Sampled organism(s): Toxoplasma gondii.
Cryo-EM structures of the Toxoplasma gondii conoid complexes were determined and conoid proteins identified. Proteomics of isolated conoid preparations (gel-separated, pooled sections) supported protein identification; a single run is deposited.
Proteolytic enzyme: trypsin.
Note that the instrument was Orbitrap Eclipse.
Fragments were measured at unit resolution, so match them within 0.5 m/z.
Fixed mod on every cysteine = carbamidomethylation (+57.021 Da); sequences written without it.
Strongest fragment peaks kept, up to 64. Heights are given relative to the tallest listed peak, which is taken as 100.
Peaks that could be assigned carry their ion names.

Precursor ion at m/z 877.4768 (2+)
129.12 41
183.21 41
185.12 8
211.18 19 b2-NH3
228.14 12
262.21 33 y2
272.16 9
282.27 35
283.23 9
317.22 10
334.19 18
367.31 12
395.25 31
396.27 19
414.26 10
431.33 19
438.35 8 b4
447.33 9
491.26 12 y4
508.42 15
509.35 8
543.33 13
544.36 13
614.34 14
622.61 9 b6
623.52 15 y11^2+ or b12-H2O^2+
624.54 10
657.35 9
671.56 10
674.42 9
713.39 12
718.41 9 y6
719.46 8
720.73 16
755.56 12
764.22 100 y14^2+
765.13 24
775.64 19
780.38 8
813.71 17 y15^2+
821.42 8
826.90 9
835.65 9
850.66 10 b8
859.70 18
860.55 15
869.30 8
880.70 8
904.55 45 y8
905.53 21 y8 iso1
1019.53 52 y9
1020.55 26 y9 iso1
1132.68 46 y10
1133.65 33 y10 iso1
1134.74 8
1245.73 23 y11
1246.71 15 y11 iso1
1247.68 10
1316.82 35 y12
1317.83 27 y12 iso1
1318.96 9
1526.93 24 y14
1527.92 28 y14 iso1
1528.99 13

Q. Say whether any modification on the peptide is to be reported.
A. Negative.

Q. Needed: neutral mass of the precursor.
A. 1752.939 Da = 2 × (m/z − 1.00728).

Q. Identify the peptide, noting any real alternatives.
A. KVPIALLDGEQVNDSR
Confidence: 0.99

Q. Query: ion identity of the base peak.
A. Assignment for m/z 764.22: y14^2+, i.e. the last 14 residues (PIALLDGEQVNDSR), charge 2+.

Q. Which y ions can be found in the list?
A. y2, y4, y6, y8, y9, y10, y11, y12, y14 and y15.

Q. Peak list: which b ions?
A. b4, b6 and b8.